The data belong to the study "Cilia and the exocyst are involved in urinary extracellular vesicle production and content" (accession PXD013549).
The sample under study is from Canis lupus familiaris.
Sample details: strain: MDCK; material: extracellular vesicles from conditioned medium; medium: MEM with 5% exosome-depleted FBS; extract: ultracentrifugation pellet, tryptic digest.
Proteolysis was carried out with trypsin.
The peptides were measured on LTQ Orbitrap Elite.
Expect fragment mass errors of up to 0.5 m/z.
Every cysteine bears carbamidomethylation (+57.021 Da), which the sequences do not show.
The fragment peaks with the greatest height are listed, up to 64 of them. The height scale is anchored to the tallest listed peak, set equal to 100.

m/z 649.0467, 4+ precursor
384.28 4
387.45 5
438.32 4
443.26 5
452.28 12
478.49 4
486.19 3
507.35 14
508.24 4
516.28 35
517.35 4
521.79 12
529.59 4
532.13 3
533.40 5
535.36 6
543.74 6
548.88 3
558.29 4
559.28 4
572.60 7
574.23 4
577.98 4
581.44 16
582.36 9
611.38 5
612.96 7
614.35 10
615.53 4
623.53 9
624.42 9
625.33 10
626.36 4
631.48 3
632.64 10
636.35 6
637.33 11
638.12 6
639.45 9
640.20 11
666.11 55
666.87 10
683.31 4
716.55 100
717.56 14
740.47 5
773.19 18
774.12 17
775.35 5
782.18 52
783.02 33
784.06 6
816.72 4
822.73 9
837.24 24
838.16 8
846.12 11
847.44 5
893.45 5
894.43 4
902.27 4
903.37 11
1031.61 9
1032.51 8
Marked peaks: 625.33 y7+ | 637.33 y12++ | 666.11 y13++ +G | 716.55 y14++ +T | 782.18 y15++ +M | 521.79 y15+++ | 846.12 y16++ +Q | 822.73 y22+++ | 384.28 b4+ | 614.35 b6+ +DD | 903.37 b8+ +CE | 452.28 b8++ | 1031.61 b9+ +Q | 516.28 b9++ | 632.64 b11++ +MT | 615.53 b6+ 13C | 626.36 y7+ 13C
Possible identities:
#1 GAVRDDCEQMTGLCSCKPGVAGPK | 99%
Elemental formula: C103H173N33O37S4 | Calculated monoisotopic mass: 2592.1553 Da | Precursor mass error: +0.9 ppm | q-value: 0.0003